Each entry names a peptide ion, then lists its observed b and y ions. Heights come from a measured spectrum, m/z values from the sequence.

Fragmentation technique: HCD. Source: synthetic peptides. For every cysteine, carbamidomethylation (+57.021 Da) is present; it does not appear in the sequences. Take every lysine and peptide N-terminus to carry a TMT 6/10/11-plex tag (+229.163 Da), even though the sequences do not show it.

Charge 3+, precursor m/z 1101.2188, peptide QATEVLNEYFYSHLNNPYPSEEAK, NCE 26
1077.029 ... 999 (b16(2+)) | 1149.599 ... 709 (y8) | 889.483 ... 589 (y6)
1020.007 ... 509 (b15(2+)) | 962.986 ... 440 (b14(2+)) | 1207.087 ... 380 (b18(2+))
1377.685 ... 260 (y10) | 814.418 ... 240 (y12(2+)) | 906.444 ... 230 (b13(2+))
376.276 ... 180 (y1) | 857.934 ... 180 (y13(2+)) | 1114.594 ... 140 (b8)
1263.642 ... 140 (y9) | 447.313 ... 130 (y2) | 1125.555 ... 120 (b17(2+))
358.229 ... 110 (b1) | 1052.546 ... 110 (y7) | 939.465 ... 100 (y14(2+))
758.425 ... 90 (b5) | 871.509 ... 90 (b6) | 429.266 ... 60 (b2)

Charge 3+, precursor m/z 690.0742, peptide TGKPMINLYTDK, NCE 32
657.404 ... 999 (b8(2+)) | 600.862 ... 666 (b7(2+)) | 376.276 ... 515 (y1)
592.350 ... 333 (y3) | 755.414 ... 333 (y4) | 846.973 ... 303 (b11(2+))
487.299 ... 272 (b5(2+)) | 543.841 ... 272 (b6(2+)) | 738.936 ... 212 (b9(2+))
982.541 ... 212 (y6) | 373.252 ... 182 (b3(2+)) | 491.303 ... 121 (y2)
868.498 ... 121 (y5) | 869.502 ... 121 (y11(2+)) | 331.218 ... 91 (b1)
745.497 ... 91 (b3) | 1323.718 ... 91 (y9) | 1095.625 ... 61 (y7)
973.591 ... 30 (b5)

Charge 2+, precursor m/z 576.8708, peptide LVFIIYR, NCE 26
815.559 ... 999 (b5) | 175.119 ... 789 (y1) | 702.475 ... 569 (b4)
978.623 ... 490 (b6) | 343.254 ... 430 (b1) | 810.487 ... 400 (y6)
711.419 ... 330 (y5) | 442.323 ... 270 (b2) | 589.391 ... 180 (b3)
338.182 ... 70 (y2) | 564.350 ... 50 (y4)

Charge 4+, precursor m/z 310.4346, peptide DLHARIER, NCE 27
322.696 ... 999 (y5(2+)) | 345.197 ... 879 (b1) | 391.225 ... 679 (y6(2+))
261.152 ... 420 (y6(3+)) | 458.281 ... 200 (b2) | 298.847 ... 190 (y7(3+))
175.119 ... 100 (y1) | 417.246 ... 70 (y3) | 287.177 ... 50 (y4(2+))
304.162 ... 50 (y2) | 447.767 ... 40 (y7(2+)) | 298.174 ... 30 (b3(2+))

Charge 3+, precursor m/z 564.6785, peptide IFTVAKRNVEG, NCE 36
675.391 ... 999 (y10(2+)) | 591.370 ... 535 (b3) | 343.254 ... 484 (b1)
559.871 ... 453 (b6(2+)) | 690.439 ... 216 (b4) | 490.323 ... 175 (b2)
601.856 ... 175 (y9(2+)) | 761.476 ... 124 (b5) | 551.333 ... 113 (y8(2+))
1002.589 ... 72 (y7) | 501.798 ... 62 (y7(2+)) | 466.280 ... 51 (y6(2+))
574.294 ... 51 (y5) | 637.921 ... 51 (b7(2+)) | 205.082 ... 41 (y2)
931.552 ... 41 (y6) | 1101.658 ... 31 (y8) | 1202.705 ... 31 (y9)

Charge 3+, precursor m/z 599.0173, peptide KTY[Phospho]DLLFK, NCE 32
523.770 ... 999 (b4(2+)) | 523.344 ... 330 (y2) | 636.854 ... 320 (b6(2+))
749.512 ... 310 (y4) | 580.312 ... 240 (b5(2+)) | 376.276 ... 170 (y1)
294.218 ... 140 (b1(2+)) | 636.428 ... 110 (y3) | 710.388 ... 90 (b7(2+))
466.256 ... 60 (b3(2+)) | 344.742 ... 50 (b2(2+)) | 864.539 ... 30 (y5)
1208.617 ... 30 (y7) | 587.428 ... 20 (b1) | 1046.532 ... 20 (b4)